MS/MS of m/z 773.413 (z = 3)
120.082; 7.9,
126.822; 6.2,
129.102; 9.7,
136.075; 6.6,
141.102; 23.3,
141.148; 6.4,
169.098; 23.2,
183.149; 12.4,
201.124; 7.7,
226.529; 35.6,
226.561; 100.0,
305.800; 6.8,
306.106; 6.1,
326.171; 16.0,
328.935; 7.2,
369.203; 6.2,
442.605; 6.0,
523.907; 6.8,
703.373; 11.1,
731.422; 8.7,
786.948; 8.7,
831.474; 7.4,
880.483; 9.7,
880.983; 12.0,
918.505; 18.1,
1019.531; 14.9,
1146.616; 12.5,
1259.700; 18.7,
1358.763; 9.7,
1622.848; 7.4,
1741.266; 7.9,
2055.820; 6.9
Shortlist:
* APLDYADLTVIDLSKADTLAGR (90%)
Modifications: none | Formula: C102H168N26O35 | Calculated mass: 2317.2165 Da | Matched intensity: 35% | Bonds covered: 8 of 21 | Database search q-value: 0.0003 | Protein: Fe2OG dioxygenase domain-containing protein (FOMPIDRAFT_1119271, S8FUY4) | Position in protein: 20-41 | Measured neutral mass: 2317.217 Da
Matched peaks: a2 = 141.10 | b2 = 169.10 | y12 = 1259.70 | y9 = 918.51 | internal-PLD = 326.17 | y11 = 1146.62 | y7 = 703.37 | y13 = 1358.76 | y15++ = 786.95 | y8 = 831.47 | Y immonium = 136.08

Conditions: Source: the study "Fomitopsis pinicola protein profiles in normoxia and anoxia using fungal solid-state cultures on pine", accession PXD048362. The sample material stems from Fomitopsis pinicola. Digestion was done with trypsin. Tandem mass spectra were obtained on Orbitrap Exploris 480.